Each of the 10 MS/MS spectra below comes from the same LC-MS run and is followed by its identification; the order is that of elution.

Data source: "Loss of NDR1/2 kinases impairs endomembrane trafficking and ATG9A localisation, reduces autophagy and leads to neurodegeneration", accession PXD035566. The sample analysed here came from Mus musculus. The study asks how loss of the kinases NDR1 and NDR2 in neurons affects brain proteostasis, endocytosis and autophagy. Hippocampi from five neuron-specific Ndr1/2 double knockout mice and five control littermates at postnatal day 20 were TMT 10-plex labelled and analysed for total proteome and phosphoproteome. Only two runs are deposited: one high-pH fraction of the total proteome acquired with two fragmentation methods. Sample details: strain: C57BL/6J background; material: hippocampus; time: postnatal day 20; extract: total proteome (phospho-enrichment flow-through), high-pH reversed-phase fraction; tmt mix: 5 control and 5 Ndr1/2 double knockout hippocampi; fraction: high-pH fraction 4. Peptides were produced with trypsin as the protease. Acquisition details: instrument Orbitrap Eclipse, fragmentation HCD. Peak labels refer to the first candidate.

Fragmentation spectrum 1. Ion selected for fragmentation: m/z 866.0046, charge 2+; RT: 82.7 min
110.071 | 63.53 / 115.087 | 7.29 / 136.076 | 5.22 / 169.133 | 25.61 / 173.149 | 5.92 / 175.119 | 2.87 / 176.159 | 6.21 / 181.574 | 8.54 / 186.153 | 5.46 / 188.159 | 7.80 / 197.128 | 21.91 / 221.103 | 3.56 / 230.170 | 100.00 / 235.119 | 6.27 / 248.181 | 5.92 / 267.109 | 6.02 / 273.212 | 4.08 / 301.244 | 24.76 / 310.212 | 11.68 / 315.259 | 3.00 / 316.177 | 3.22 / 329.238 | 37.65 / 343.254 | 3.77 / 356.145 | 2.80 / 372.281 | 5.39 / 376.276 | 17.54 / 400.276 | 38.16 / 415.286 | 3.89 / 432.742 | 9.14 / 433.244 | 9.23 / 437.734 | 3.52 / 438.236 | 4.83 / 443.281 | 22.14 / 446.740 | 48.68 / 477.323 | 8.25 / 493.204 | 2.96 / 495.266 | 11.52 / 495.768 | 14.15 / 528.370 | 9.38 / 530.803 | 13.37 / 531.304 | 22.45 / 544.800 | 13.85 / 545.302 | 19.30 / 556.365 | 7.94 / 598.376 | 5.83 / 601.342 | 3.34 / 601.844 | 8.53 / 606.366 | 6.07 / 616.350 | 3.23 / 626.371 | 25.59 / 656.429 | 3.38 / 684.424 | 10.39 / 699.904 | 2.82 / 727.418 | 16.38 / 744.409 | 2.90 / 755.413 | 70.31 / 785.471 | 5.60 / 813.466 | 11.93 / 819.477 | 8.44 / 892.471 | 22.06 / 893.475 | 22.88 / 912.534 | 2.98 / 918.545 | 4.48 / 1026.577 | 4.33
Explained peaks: whole tag 230.17 | a1 301.24 | b1 329.24 | y1 376.28 | a2 415.29 | b2 443.28 | y2 477.32 | a3 528.37 | b3 556.37 | y3 606.37 | a4 656.43 | b4 684.42 | a5 785.47 | b5 813.47 | y6 819.48 | b6 912.53 | y7 918.55 | b8 1026.58
Interpretation: (tmt)-VNLQEVGGVETK(tmt) [0.99]
PTMs: a TMT 6/10/11-plex tag on the N-terminus and a TMT 6/10/11-plex tag on K12; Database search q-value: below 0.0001

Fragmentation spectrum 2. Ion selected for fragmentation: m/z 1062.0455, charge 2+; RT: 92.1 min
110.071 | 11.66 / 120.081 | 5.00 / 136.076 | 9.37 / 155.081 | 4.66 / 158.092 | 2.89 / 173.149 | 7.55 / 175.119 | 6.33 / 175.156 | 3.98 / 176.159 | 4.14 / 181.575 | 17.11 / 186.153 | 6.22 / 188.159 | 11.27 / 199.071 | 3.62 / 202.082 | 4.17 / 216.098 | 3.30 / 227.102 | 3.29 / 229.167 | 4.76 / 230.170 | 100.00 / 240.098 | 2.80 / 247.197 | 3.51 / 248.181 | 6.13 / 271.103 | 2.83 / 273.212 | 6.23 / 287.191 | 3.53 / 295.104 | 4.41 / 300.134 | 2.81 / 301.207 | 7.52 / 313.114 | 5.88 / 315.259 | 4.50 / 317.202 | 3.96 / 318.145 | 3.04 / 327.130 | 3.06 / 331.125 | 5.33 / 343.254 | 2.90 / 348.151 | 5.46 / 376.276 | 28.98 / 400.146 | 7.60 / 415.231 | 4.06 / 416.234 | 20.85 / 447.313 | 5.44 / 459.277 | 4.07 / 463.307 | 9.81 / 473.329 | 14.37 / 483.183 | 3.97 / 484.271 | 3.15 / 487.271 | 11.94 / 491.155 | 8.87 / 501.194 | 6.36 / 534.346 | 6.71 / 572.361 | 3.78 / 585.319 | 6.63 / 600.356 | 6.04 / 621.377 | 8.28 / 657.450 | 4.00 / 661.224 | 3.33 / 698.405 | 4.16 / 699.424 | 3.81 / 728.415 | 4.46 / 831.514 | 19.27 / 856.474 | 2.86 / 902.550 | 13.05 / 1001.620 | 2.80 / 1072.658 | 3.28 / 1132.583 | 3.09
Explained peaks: b2-H2O 199.07 | whole tag 230.17 | b3-H2O 313.11 | b3 331.13 | y1 376.28 | y2 463.31 | b4 491.16 | y3 534.35 | y4 621.38 | b6-H2O 661.22 | y6 831.51 | y7 902.55 | y8 1001.62 | y9 1072.66
Interpretation: (ac)-SSNC(cam)TSTTAVAVAPLSASK(tmt) [0.99]
PTMs: acetylation on the N-terminus, carbamidomethylation on C4 and a TMT 6/10/11-plex tag on K19; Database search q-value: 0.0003
Probable second peptide in the scan: (tmt)-ADALQAGASQFETSAAK(tmt) [z=2] - b2 416.23 | y2 447.31 | b3 487.27 | b4 600.36 | b5 728.42 | b7 856.47

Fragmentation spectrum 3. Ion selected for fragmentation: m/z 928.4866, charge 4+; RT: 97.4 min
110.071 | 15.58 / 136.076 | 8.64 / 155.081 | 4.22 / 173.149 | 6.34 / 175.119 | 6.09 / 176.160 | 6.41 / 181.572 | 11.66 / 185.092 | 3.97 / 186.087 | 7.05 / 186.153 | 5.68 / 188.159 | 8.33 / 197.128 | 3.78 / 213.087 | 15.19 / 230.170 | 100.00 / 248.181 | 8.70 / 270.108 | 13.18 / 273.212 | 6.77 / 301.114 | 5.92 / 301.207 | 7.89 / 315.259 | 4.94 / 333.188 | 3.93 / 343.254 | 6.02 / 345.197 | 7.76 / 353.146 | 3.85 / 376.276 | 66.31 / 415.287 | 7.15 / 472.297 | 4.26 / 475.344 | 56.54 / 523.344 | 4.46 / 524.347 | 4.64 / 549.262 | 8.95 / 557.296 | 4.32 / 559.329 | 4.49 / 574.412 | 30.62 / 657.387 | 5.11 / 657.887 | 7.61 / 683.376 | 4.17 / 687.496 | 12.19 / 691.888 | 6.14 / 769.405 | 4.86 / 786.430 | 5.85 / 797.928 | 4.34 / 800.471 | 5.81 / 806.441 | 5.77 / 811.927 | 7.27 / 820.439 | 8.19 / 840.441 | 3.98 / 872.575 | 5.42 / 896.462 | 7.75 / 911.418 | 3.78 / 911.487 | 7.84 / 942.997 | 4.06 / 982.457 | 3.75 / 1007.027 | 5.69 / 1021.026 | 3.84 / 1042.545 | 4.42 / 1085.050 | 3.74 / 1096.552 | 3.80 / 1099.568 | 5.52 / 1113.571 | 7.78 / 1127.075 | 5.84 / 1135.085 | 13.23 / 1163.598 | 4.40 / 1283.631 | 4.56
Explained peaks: GP internal 155.08 | PD-CO internal 185.09 | GQ internal 186.09 | PD internal 213.09 | whole tag 230.17 | GPD internal 270.11 | a1 273.21 | DGQ internal 301.11 | b1 301.21 | y1 376.28 | y2 475.34 | b9++ 557.30 | y3 574.41 | b4 657.39 | b11-NH3++ 683.38 | y4 687.50 | b11++ 691.89 | b5-NH3 769.41 | b5 786.43 | b13-NH3++ 811.93 | b13++ 820.44 | b6-NH3 840.44 | y6 872.58 | b16++ 1021.03 | b18++ 1085.05 | b9-NH3 1096.55 | b23++ 1283.63
Interpretation: (tmt)-ARAEEAAGQLRQELC(cam)QAGGAGPDGTDGQLVVK(tmt) [0.90]
PTMs: a TMT 6/10/11-plex tag on the N-terminus, carbamidomethylation on C15 and a TMT 6/10/11-plex tag on K32; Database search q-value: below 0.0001

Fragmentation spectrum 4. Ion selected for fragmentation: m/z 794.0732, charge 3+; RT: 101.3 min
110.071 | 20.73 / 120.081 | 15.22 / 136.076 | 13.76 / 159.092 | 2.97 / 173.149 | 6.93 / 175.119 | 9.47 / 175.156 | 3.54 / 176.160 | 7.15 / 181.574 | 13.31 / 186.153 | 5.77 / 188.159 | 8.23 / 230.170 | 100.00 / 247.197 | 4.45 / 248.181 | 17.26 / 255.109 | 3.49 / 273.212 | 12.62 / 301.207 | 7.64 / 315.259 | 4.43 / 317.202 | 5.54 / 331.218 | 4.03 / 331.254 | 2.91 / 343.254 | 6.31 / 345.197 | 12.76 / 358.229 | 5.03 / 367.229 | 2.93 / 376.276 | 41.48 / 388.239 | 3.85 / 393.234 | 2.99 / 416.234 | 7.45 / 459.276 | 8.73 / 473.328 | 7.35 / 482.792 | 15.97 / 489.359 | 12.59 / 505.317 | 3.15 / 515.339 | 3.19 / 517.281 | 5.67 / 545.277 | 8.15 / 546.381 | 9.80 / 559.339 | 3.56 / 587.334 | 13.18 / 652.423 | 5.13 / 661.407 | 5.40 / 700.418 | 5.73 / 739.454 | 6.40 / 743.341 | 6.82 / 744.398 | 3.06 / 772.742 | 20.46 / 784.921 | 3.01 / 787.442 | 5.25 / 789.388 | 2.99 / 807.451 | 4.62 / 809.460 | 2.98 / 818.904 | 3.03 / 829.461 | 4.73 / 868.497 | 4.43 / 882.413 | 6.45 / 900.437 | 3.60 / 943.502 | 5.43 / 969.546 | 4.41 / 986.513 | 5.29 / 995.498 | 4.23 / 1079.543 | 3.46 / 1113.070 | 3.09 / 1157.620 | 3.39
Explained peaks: immonium F 120.08 | immonium Y 136.08 | whole tag 230.17 | a1 317.20 | b1 345.20 | y1 376.28 | a2 388.24 | b2 416.23 | y2 489.36 | a3 517.28 | b3 545.28 | y3 652.42 | y4 739.45 | b5-CH4SO 743.34 | parent-CH4SO+++ 772.74 | y11++ 787.44 | y5 868.50 | y6 969.55 | y8 1157.62
Interpretation: (tmt)-DAEM(ox)DRIFSTTESYLK(tmt) [0.99]
PTMs: a TMT 6/10/11-plex tag on the N-terminus, oxidation on M4 and a TMT 6/10/11-plex tag on K16; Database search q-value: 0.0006
Probable second peptide in the scan: (tmt)-AGTQIENIDEDFRDGLK(tmt) [z=3] - b2 358.23 | b3 459.28 | y3 546.38 | b4 587.33 | y4 661.41 | b5 700.42 | b6 829.46 | b7 943.50

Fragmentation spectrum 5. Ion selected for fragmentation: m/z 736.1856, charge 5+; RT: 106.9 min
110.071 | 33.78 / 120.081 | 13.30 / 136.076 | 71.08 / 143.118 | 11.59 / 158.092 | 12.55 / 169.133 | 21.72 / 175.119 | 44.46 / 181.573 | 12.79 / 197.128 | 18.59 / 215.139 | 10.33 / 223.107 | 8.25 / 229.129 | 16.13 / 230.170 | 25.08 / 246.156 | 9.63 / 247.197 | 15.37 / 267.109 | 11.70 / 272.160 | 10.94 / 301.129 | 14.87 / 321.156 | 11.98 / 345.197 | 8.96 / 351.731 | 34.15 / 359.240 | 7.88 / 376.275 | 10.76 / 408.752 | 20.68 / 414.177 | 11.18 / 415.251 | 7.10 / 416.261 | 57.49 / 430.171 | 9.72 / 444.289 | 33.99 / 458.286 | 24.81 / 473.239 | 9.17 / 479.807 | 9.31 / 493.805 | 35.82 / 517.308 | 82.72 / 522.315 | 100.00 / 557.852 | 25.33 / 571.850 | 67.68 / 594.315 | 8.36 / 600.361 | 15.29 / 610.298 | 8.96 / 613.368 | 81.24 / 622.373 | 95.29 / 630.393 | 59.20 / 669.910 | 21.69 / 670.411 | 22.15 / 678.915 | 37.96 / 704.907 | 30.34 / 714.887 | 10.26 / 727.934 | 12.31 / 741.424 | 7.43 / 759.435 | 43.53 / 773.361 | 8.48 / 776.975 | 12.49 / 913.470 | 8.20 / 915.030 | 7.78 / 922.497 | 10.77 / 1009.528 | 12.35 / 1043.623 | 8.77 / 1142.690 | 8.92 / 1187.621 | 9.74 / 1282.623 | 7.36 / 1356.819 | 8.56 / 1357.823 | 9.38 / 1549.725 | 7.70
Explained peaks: immonium H 110.07 | immonium F 120.08 | immonium Y 136.08 | y1-NH3 158.09 | PV-CO internal 169.13 | y1 175.12 | PV internal 197.13 | TL internal 215.14 | y2-NH3 229.13 | whole tag 230.17 | y2 246.16 | EH internal 267.11 | LTG internal 272.16 | HY internal 301.13 | b2++ 351.73 | y3 359.24 | b3++ 408.75 | FEH internal 414.18 | y4 416.26 | EHY internal 430.17 | b4++ 458.29 | PVFE internal 473.24 | b5++ 493.81 | y5 517.31 | b6++ 522.32 | b7++ 571.85 | PVFEH internal 610.30 | y6-NH3 613.37 | b8++ 622.37 | y6 630.39 | b9-H2O++ 669.91 | b9-H2O++ M+1 670.41 | b9++ 678.92 | y7-H2O 741.42 | y7 759.44 | PVFEHY internal 773.36 | b11++ 776.98 | b13++ 915.03 | y8 922.50 | y9 1009.53 | b6 1043.62 | b7 1142.69 | y12 1282.62 | b9 1356.82 | b9 M+1 1357.82
Interpretation: (tmt)-K(tmt)DNVAGVTLPVFEHYHEGTDSYELTGLAR [0.98]
PTMs: a TMT 6/10/11-plex tag on the N-terminus and a TMT 6/10/11-plex tag on K1; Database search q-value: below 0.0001

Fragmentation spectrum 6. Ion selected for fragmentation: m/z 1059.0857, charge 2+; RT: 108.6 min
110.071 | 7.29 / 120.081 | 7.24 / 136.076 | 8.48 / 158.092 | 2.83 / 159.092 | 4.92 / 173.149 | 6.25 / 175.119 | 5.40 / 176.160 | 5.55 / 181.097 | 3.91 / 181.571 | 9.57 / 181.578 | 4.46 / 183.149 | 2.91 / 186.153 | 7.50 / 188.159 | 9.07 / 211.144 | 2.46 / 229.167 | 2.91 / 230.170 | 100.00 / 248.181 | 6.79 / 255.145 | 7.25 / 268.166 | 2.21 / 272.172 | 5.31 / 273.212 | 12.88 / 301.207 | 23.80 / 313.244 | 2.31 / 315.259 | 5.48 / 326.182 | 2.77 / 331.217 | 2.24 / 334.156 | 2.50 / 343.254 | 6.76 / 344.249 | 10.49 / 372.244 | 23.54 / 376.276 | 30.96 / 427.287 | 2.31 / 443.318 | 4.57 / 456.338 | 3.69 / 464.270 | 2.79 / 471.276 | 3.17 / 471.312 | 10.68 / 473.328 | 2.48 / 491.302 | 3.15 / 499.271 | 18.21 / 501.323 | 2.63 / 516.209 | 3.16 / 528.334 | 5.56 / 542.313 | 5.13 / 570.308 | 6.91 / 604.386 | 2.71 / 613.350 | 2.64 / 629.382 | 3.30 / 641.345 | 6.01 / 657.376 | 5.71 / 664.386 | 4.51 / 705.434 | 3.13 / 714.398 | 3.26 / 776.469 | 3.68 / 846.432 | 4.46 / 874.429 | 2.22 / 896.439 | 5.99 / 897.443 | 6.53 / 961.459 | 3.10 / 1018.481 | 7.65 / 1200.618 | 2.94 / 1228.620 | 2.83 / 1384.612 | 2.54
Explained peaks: whole tag 230.17 | GPL internal 268.17 | a1 273.21 | b1 301.21 | a2 344.25 | b2 372.24 | y1 376.28 | a3 443.32 | b3 471.31 | y2 491.30 | b4 528.33 | y3 604.39 | a5 629.38 | b5 657.38 | y4 705.43 | b6 714.40 | y5 776.47 | a7 846.43 | b7 874.43 | b8 961.46 | b9 1018.48 | a11 1200.62 | b11 1228.62
Interpretation: (tmt)-AAVGEGC(cam)SGPLLATLDK(tmt) [0.99]
PTMs: a TMT 6/10/11-plex tag on the N-terminus, carbamidomethylation on C7 and a TMT 6/10/11-plex tag on K17; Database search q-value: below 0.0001

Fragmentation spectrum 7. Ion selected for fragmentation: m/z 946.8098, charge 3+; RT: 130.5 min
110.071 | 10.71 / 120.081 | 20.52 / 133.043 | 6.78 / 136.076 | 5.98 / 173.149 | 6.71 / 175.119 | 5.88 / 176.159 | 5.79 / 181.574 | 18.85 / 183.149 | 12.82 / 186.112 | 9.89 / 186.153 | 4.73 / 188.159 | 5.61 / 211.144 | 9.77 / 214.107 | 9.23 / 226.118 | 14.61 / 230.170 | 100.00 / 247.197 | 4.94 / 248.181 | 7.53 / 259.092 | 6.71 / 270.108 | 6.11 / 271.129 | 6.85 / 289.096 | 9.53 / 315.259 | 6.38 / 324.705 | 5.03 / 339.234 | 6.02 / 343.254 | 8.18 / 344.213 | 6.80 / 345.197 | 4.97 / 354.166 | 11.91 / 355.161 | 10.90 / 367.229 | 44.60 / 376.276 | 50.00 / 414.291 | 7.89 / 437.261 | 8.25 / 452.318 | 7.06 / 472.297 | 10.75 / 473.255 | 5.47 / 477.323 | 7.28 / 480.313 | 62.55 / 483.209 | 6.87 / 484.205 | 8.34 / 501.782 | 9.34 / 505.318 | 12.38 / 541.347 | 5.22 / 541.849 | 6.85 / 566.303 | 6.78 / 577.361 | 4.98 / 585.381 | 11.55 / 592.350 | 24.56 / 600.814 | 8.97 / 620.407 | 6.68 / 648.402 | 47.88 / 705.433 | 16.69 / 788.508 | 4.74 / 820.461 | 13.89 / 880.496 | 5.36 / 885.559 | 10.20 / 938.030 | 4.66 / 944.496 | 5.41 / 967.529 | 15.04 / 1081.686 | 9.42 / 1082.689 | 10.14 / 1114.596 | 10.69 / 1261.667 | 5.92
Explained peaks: immonium H 110.07 | immonium F 120.08 | immonium C(cam) 133.04 | IP-CO internal 183.15 | IP internal 211.14 | PQ internal 226.12 | whole tag 230.17 | EE internal 259.09 | C(cam)Q internal 289.10 | b4++ 324.71 | a1 339.23 | y4-H2O++ 344.21 | PQE internal 355.16 | b1 367.23 | y1 376.28 | b6++ 437.26 | a2 452.32 | b2 480.31 | PQEE internal 484.21 | b7++ 501.78 | y2 505.32 | b8++ 566.30 | b3 577.36 | y3 592.35 | b9-H2O++ 600.81 | a4 620.41 | b4 648.40 | y4 705.43 | y5 820.46 | y6 967.53 | y7 1114.60 | y8 1261.67
Interpretation: (tmt)-HIPAPQEESAC(cam)QFFFDLSEK(tmt) [0.99]
PTMs: a TMT 6/10/11-plex tag on the N-terminus, carbamidomethylation on C11 and a TMT 6/10/11-plex tag on K20; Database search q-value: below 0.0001

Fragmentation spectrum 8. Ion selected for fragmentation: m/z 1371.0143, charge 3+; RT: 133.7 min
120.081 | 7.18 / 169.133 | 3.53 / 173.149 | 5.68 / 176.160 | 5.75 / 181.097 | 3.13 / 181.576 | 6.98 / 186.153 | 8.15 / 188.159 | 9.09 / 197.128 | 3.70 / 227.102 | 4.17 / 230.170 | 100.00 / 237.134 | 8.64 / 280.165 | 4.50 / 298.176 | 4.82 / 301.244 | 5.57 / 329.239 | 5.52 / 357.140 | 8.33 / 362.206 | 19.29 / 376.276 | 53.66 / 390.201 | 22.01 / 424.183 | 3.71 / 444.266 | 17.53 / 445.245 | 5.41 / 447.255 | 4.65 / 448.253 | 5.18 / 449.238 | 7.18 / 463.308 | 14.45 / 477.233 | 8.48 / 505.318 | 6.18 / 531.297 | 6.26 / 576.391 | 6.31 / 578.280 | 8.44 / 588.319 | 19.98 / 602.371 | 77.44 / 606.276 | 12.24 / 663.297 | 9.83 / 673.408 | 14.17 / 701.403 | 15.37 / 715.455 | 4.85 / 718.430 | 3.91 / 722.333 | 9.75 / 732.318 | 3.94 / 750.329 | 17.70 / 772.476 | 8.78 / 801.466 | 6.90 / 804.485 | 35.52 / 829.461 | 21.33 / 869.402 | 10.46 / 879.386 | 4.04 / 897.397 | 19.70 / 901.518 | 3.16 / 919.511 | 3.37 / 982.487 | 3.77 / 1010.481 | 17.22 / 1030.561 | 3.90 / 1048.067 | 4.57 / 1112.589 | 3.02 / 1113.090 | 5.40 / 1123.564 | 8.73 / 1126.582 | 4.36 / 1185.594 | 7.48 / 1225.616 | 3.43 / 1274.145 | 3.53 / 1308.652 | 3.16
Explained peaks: immonium F 120.08 | PV-CO internal 169.13 | PV internal 197.13 | EP internal 227.10 | whole tag 230.17 | PVT-H2O internal 280.17 | PVT internal 298.18 | a1 362.21 | y1 376.28 | b1 390.20 | a2 449.24 | b2 477.23 | y2 505.32 | a3 578.28 | y3 602.37 | b3 606.28 | b4 663.30 | y4 715.46 | a5 722.33 | b5-H2O 732.32 | b5 750.33 | y5 772.48 | a6 869.40 | b6-H2O 879.39 | b6 897.40 | y6 901.52 | a7 982.49 | b7 1010.48 | y7 1030.56 | b8 1123.56
Interpretation: (tmt)-C(cam)SEGSFLLTTFPRPVTVEPM(ox)DQLDDEEGLPEK(tmt) [0.90]
PTMs: a TMT 6/10/11-plex tag on the N-terminus, carbamidomethylation on C1, oxidation on M20 and a TMT 6/10/11-plex tag on K32; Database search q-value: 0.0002

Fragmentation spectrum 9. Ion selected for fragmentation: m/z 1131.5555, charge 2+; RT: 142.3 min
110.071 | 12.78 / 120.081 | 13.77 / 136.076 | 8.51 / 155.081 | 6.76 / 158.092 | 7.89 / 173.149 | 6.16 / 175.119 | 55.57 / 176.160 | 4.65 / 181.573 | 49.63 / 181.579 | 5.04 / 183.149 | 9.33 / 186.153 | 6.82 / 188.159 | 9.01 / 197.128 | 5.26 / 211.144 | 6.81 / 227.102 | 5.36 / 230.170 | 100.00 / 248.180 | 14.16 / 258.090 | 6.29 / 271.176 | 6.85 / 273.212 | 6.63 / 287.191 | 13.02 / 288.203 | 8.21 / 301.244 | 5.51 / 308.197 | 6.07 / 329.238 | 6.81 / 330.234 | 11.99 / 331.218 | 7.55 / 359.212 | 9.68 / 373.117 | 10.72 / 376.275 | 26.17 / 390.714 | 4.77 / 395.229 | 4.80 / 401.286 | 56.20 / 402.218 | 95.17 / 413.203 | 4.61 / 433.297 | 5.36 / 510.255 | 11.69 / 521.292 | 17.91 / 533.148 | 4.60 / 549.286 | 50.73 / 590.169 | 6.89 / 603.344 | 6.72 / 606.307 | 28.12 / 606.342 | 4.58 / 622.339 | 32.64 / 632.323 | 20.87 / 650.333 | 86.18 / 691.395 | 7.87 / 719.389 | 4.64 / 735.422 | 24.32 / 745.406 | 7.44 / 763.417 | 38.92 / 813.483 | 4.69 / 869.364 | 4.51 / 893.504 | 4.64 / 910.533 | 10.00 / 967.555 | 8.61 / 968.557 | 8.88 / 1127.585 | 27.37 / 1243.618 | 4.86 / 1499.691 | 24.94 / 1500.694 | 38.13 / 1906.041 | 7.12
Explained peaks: immonium F 120.08 | GP internal 155.08 | y1-NH3 158.09 | y1 175.12 | IP-CO internal 183.15 | IP internal 211.14 | whole tag 230.17 | PC(cam) internal 258.09 | y2-NH3 271.18 | b1 287.19 | y2 288.20 | PPL internal 308.20 | PC(cam)D internal 373.12 | PPLS internal 395.23 | y3 401.29 | b2 402.22 | PLSD internal 413.20 | PPLSD internal 510.26 | a3 521.29 | PC(cam)DC(cam) internal 533.15 | b3 549.29 | PC(cam)DC(cam)G internal 590.17 | y5 603.34 | a4 622.34 | b4-H2O 632.32 | b4 650.33 | a5 735.42 | b5-H2O 745.41 | b5 763.42 | y7 813.48 | y8-NH3 893.50 | y8 910.53 | y9 967.56 | y9 M+1 968.56 | y10 1127.59 | y13 1499.69 | y13 M+1 1500.69
Interpretation: (tmt)-GDFTIPC(cam)DC(cam)GPPLSDLLR [0.99]
PTMs: a TMT 6/10/11-plex tag on the N-terminus, carbamidomethylation on C7 and carbamidomethylation on C9; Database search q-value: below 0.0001

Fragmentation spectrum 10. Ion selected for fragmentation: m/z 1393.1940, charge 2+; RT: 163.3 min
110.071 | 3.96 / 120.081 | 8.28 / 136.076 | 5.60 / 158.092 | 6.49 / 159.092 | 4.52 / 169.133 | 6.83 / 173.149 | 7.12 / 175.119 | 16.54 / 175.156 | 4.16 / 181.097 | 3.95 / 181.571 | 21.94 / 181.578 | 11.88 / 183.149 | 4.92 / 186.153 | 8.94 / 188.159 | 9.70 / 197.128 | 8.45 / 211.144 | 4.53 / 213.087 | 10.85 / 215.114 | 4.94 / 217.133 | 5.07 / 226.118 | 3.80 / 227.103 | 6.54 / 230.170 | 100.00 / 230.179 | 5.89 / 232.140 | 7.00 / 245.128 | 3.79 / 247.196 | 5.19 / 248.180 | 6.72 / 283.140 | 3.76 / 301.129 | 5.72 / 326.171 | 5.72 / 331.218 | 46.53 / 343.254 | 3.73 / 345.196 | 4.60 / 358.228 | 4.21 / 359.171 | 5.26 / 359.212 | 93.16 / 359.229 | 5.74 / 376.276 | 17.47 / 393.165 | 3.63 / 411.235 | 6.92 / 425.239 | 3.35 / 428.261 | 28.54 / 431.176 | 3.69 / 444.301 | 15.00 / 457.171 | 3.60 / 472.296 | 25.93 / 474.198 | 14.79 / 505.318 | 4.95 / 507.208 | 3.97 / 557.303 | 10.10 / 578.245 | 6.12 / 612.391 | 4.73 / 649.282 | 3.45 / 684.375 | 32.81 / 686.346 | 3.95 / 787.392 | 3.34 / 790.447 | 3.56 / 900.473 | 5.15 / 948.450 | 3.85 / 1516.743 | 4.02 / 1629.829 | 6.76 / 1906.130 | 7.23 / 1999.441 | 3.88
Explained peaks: immonium F 120.08 | y1-NH3 158.09 | immonium W 159.09 | PV-CO internal 169.13 | y1 175.12 | LP-CO internal 183.15 | PV internal 197.13 | LP internal 211.14 | PD internal 213.09 | y2-NH3 215.11 | PF-CO internal 217.13 | EP internal 227.10 | whole tag 230.17 | y2 232.14 | PF internal 245.13 | GGW internal 301.13 | LPD internal 326.17 | a1 331.22 | PFN internal 359.17 | b1 359.21 | y4-NH3 411.24 | y4 428.26 | a2 444.30 | b2 472.30 | DPFN internal 474.20 | y5 557.30 | b4 684.38 | y6 686.35 | y7 787.39 | y8 900.47
Interpretation: (tmt)-ELPDPFNDLSVGGWEITEEPVGR [0.90]
PTMs: a TMT 6/10/11-plex tag on the N-terminus; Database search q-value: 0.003